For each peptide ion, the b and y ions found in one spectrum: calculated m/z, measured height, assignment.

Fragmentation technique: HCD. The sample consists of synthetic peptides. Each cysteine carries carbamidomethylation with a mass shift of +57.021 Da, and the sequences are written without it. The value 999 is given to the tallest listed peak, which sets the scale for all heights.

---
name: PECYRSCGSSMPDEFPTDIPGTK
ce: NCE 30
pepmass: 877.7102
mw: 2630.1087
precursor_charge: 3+
mzs: [402.235,828.446,1315.486,592.727,975.515,1184.446,414.727,515.319,227.103,828.808,731.393,549.211,764.287,1219.584,1097.414,1104.557,658.247,706.298,630.346,387.133,147.113,248.160,305.182,953.360,793.330,477.184,1527.566,1010.382]
intensities: [999,825,432,254,216,210,201,197,169,115,108,77,76,76,70,66,63,61,56,36,35,34,33,28,28,27,23,22]
ann: ["y4","y8","b11","b10^2","y9","b10","y8^2","y5","b2","b14^2","y7","b9^2","b13^2","y11","b9","y10","b11^2","b5","y6","b3","y1","y2","y3","b7","b6","b7^2","b13","b8"]

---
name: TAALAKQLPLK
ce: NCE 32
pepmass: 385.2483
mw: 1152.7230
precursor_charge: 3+
mzs: [147.113,357.250,797.524,173.092,491.326,726.487,399.266,598.392,244.129,455.808,470.334]
intensities: [999,693,577,513,361,331,278,264,227,222,220]
ann: ["y1","y3","y7","b2","y9^2","y6","y7^2","y5","b3","y8^2","y4"]

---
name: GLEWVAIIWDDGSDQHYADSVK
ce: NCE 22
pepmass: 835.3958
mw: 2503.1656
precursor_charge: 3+
mzs: [960.442,868.382,811.840,924.924,1009.976,1103.016,585.303,486.235,769.424,1167.537,171.113,656.340,300.155,147.113,718.800,882.508]
intensities: [999,618,529,427,414,224,212,180,177,151,135,127,62,59,57,45]
ann: ["y17^2","y15^2","y14^2","y16^2","y18^2","y19^2","b5","b4","b7","y20^2","b2","b6","b3","y1","y13^2","b8"]

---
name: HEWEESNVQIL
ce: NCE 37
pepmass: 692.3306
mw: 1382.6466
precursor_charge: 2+
mzs: [912.348,711.273,1011.417,267.109,582.231,798.305,245.186,1139.475,453.188,132.102,506.212]
intensities: [999,602,564,448,425,320,290,257,245,231,115]
ann: ["b7","b5","b8","b2","b4","b6","y2","b9","b3","y1","b8^2"]

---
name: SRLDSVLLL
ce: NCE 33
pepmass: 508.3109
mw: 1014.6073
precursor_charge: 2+
mzs: [771.436,658.352,245.186,884.520,132.102,559.283,472.251,329.680,244.140,386.222,357.224,358.270]
intensities: [999,557,180,174,119,97,62,9,8,6,4,3]
ann: ["b7","b6","y2","b8","y1","b5","b4","b6^2","b2","b7^2","b3","y3"]